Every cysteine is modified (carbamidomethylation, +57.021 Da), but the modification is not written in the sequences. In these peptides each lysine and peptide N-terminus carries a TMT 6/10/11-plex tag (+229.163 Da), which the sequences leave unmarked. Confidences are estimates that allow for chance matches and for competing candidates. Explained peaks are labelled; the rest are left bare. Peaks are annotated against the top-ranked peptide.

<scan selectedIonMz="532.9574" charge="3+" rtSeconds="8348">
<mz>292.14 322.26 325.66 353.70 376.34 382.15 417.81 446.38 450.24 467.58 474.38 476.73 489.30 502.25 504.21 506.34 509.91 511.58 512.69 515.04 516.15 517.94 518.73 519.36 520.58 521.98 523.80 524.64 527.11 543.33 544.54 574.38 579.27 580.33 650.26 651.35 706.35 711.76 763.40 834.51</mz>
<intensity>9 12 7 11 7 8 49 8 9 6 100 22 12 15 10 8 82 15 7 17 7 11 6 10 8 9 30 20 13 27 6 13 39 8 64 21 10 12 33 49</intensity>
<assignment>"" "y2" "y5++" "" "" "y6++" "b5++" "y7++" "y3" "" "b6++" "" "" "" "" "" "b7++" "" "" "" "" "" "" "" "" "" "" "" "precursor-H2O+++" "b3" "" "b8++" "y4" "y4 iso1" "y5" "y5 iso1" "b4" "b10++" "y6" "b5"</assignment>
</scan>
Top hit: ELAYQIAEQFR [99%]
Mods: only the fixed ones
Intensity explained: 70%
From protein: Probable ATP-dependent RNA helicase DDX49 (DDX49, Q9Y6V7)
Location: 81-91
Species: Homo sapiens
Neutral mass: 1595.850 Da
Order not fixed by the main ion series: E1-A3

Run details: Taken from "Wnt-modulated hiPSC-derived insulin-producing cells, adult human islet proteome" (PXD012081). Sample organism: Homo sapiens. Sample conditions: run type: fraction series; material: hiPSC-derived pancreatic endocrine cells and adult pancreatic islets (mixed in TMT pool); extract: basic pH reversed-phase peptide fraction. The protease here was trypsin. Instrument and fragmentation method: Orbitrap Fusion, CID. Low-resolution MS/MS; allow 0.5 m/z on fragment masses.